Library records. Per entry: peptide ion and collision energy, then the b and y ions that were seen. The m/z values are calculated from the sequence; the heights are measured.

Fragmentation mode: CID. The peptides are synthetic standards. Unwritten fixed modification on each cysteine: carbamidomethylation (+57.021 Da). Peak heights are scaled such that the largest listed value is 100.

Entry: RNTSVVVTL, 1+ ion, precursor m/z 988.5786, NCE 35
- 372.199 | 5 "b3"
- 431.286 | 3 "y4"
- 459.231 | 6 "b4"
- 530.355 | 15 "y5"
- 558.299 | 18 "b5"
- 657.368 | 29 "b6"
- 756.436 | 46 "b7"
- 832.477 | 4 "y8"
- 857.484 | 100 "b8"

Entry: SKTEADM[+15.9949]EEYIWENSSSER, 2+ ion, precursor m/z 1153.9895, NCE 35
- 391.194 | 1 "y3"
- 446.225 | 3 "b4"
- 478.226 | 5 "y4"
- 517.262 | 3 "b5"
- 565.258 | 8 "y5"
- 600.740 | 1 "b10^2+"
- 632.289 | 13 "b6"
- 679.301 | 28 "y6"
- 779.324 | 3 "b7"
- 808.343 | 36 "y7"
- 908.367 | 4 "b8"
- 958.896 | 3 "b16^2+"
- 994.422 | 100 "y8"
- 995.902 | 57 "y16^2+"
- 1037.409 | 12 "b9"
- 1107.506 | 33 "y9"
- 1110.474 | 5 "y18^2+"
- 1200.473 | 11 "b10"
- 1270.570 | 29 "y10"
- 1313.557 | 33 "b11"
- 1399.612 | 16 "y11"
- 1499.636 | 12 "b12"
- 1528.655 | 8 "y12"
- 1628.678 | 8 "b13"
- 1675.690 | 18 "y13"
- 1742.721 | 3 "b14"
- 1790.717 | 7 "y14"
- 1829.753 | 3 "b15"
- 1861.755 | 5 "y15"

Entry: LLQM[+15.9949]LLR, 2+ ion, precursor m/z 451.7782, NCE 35
- 175.119 | 19 "y1"
- 227.175 | 30 "b2"
- 288.203 | 21 "y2"
- 338.694 | 42 "y5^2+"
- 355.234 | 9 "b3"
- 395.236 | 20 "y6^2+"
- 401.287 | 12 "y3"
- 502.269 | 4 "b4"
- 548.323 | 27 "y4"
- 615.353 | 8 "b5"
- 676.381 | 100 "y5"
- 728.438 | 13 "b6"
- 789.465 | 6 "y6"

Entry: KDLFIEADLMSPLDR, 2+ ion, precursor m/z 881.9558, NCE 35
- 357.213 | 14 "b3"
- 416.223 | 2 "y7^2+"
- 466.740 | 2 "b8^2+"
- 473.737 | 4 "y8^2+"
- 500.283 | 44 "y4"
- 504.282 | 20 "b4"
- 523.282 | 8 "b9^2+"
- 573.777 | 6 "y10^2+"
- 587.315 | 68 "y5"
- 588.802 | 20 "b10^2+"
- 617.366 | 28 "b5"
- 632.318 | 4 "b11^2+"
- 680.844 | 4 "b12^2+"
- 703.853 | 6 "y12^2+"
- 718.355 | 60 "y6"
- 737.387 | 6 "b13^2+"
- 746.408 | 28 "b6"
- 760.395 | 12 "y13^2+"
- 794.900 | 14 "b14^2+"
- 817.445 | 46 "b7"
- 831.439 | 88 "y7"
- 932.472 | 48 "b8"
- 946.466 | 44 "y8"
- 1017.503 | 74 "y9"
- 1045.556 | 30 "b9"
- 1146.546 | 100 "y10"
- 1176.597 | 44 "b10"
- 1259.630 | 68 "y11"
- 1263.629 | 32 "b11"
- 1406.698 | 22 "y12"
- 1519.782 | 20 "y13"
- 1588.793 | 24 "b14"
- 1634.809 | 18 "y14"